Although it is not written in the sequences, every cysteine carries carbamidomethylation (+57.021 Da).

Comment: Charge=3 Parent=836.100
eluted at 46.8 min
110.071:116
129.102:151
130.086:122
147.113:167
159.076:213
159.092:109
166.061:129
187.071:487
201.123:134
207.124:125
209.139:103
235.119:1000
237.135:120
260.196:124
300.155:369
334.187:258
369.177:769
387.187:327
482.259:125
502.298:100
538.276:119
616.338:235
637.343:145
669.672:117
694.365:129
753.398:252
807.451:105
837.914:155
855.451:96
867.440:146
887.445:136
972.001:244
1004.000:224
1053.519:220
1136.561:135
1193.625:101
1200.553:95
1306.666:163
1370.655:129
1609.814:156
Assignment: DALSLPHVFGVGLM(ox)WNHNNQLK (strong)
Chemical formula: C113H172N32O31S
Calculated monoisotopic mass: 2505.2587 Da
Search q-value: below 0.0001
Observed mass: 2505.278 Da
What each peak is: 235.119 [int PH], 369.177 [b4-H2O], 187.071 [b2], 300.155 [b3], 387.187 [b4], 334.187 [int PHV], 753.398 [y6], 972.001 [y17-CH4SO++], 616.338 [y5], 1004.000 [y17++], 1053.519 [y8], 159.076 [a2], 147.113 [y1], 1306.666 [y11-CH4SO], 1609.814 [y14-CH4SO], 129.102 [y1-H2O], 867.440 [y7], 637.343 [int PHVFGV], 1136.561 [y9-CH4SO], 201.123 [int LS], 1370.655 [y11], 482.259 [b5-H2O], 207.124 [int PH-CO], 260.196 [y2], 130.086 [y1-NH3], 237.135 [int HV], 538.276 [int PHVFG], 110.071 [Imm-H], 159.092 [Imm-W], 209.139 [int HV-CO], 1193.625 [b12], 502.298 [y4], 1200.553 [y9]

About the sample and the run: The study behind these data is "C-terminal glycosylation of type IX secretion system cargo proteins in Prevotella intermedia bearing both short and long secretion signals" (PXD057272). The biological source of the sample is Prevotella intermedia ATCC 25611 = DSM 20706. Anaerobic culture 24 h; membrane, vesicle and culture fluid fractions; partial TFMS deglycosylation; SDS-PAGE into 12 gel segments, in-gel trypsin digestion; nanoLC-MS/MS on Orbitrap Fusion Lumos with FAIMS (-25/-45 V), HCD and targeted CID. Sample details: strain: ATCC 25611; medium: brain-heart infusion and tryptic soy broth with hemin, vitamin K and cysteine; time: 24 h growth. The protease here was trypsin. Tandem mass spectra were obtained on Orbitrap Fusion Lumos.